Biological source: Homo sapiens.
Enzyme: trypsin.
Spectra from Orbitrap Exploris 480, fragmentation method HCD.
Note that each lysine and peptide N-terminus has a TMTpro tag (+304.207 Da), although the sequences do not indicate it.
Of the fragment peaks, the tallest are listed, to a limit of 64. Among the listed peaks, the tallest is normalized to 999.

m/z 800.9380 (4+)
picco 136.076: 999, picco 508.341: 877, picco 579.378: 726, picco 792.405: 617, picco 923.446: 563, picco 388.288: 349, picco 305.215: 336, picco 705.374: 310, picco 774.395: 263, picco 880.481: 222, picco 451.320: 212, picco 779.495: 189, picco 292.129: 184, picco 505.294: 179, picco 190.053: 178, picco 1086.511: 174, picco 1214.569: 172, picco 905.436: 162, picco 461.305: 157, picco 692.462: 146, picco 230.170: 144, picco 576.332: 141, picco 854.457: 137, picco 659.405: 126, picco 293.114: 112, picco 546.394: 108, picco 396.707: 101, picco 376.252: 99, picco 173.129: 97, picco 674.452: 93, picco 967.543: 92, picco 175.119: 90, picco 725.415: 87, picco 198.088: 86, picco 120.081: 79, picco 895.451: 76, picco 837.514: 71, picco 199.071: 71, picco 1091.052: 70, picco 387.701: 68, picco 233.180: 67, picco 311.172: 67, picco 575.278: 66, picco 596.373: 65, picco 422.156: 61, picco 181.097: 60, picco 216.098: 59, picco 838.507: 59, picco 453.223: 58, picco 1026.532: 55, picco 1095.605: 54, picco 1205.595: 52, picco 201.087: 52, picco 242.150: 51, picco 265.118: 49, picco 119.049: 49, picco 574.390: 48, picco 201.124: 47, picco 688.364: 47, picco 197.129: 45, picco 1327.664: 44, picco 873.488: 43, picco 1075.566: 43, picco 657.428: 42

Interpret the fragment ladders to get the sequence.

Precursor: m/z 800.9380; charge: 4+; neutral mass: 3199.723 Da.

For the y series, read from the C-terminus and start from water plus a proton (19.018):
y1 451.320: +432.302 = K(+304.21)
y2 508.341: +57.021 = G
y3 579.378: +71.037 = A
y4 692.462: +113.084 = L/I
y5 779.495: +87.033 = S
Going from the last y ion to the whole peptide (MH+): 2421.24 = a gap of unknown composition

b series, N-terminal residue first, counted from a proton (1.007):
b1 376.252: +375.245 = A with the terminal +304.21
b2 505.294: +129.042 = E
b3 576.332: +71.038 = A
b4 705.374: +129.042 = E
b5 792.405: +87.031 = S
b6 923.446: +131.041 = M
b7 1086.511: +163.065 = Y
b8 1214.569: +128.058 = Q
b9 1327.664: +113.095 = L/I

The complement of y 779.495 lies 1094.58 from b 1327.664: a gap of unknown composition

The steps fix AEAESMYQL<gap 1094.58>SLAGK, where a mass stands for residues that they leave open. L = Leu or Ile.

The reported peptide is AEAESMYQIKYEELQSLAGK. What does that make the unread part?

K[+304.2071]YEELQ weighs 1094.593, for the gap of 1094.58.
Peptide mass: 3199.726 Da (calculated).

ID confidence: 99%
Peak identities:
136.076: Y immonium
173.129: internal SL-28
198.088: internal QS-18
201.087: internal EA
201.124: internal SL
216.098: internal QS
242.150: internal QI
265.118: internal YE-28
292.129: internal YQ
293.114: internal YE
305.215: tag ion
376.252: b1
422.156: internal YEE
451.320: y1
505.294: b2
508.341: y2
546.394: internal IK
576.332: b3
579.378: y3
596.373: internal KY
674.452: y4-18
692.462: y4
705.374: b4
725.415: internal KYE
774.395: b5-18
779.495: y5
792.405: b5
837.514: internal YQIK
854.457: internal KYEE
880.481: b10(2+)
895.451: a6
905.436: b6-18
923.446: b6
1026.532: b12(2+)
1086.511: b7
1091.052: b13(2+)
1214.569: b8
1327.664: b9